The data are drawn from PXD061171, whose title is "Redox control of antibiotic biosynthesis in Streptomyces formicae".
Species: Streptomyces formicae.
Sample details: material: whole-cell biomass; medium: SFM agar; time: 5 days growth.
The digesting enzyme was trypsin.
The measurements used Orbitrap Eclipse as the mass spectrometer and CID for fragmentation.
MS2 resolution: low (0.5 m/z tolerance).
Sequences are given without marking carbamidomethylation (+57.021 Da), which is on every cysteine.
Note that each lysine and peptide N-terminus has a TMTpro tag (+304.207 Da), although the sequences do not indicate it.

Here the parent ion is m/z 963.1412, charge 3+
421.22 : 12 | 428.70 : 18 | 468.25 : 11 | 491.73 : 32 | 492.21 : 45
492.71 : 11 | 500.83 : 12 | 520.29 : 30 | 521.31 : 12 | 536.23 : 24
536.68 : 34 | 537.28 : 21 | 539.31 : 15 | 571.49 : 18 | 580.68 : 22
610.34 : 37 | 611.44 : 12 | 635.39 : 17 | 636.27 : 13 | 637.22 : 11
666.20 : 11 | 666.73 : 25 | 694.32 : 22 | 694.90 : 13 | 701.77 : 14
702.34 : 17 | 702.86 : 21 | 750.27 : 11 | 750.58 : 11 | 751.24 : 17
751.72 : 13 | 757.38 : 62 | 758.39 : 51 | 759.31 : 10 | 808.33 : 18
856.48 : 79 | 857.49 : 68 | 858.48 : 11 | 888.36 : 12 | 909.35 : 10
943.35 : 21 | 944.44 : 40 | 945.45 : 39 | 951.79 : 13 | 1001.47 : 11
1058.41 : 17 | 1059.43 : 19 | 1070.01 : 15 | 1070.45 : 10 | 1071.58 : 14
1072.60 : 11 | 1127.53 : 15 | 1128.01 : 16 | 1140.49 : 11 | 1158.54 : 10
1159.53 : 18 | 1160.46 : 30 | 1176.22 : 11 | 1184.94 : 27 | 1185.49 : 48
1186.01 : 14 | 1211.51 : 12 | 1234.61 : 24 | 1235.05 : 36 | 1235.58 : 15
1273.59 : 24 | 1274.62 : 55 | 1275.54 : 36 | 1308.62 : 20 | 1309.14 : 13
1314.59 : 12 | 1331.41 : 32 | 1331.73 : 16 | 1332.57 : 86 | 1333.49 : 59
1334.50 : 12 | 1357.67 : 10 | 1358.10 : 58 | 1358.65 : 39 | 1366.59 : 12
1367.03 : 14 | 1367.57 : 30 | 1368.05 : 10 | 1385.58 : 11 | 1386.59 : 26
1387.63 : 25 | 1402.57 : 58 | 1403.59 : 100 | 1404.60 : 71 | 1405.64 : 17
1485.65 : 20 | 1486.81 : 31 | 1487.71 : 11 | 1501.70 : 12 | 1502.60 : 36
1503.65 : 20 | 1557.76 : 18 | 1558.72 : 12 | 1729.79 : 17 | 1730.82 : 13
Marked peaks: y3 +FVR (421.22), y4 +V (520.29), y5 +D (635.39), y6 +D (750.27), y8 +GH (944.44), y9 +N (1058.41), y10 +T (1159.53), y11 +D (1274.62), y12++ +G (666.73), y13 +A (1402.57), y13++ (701.77), y14 +V (1501.70), y14++ (751.24), y15++ +L (808.33), y16 +D (1729.79), b1 +Y (468.25), b2 +A (539.31), b3 +A (610.34), b4 +F (757.38), b5 +V (856.48), b8 +SGA (1071.58), b9 +S (1158.54), b10 +D (1273.59), b18++ (1001.47), b19++ +H (1070.01), b20++ +D (1127.53), y12-NH3 (1314.59), y13-NH3 (1385.58), b3 13C (611.44), b8 13C (1072.60), y11 13C (1275.54), y16 13C (1730.82)
Ranking:
- YAAFVSGASDLVAGDTNGHDDVFVR: confident, 99%
Mods: only the fixed ones; Backbone bonds with an ion: 20 of 24; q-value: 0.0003; Protein match: WD40 domain protein beta Propeller (KY5_5701, A0A291QG87); Residues: 67-91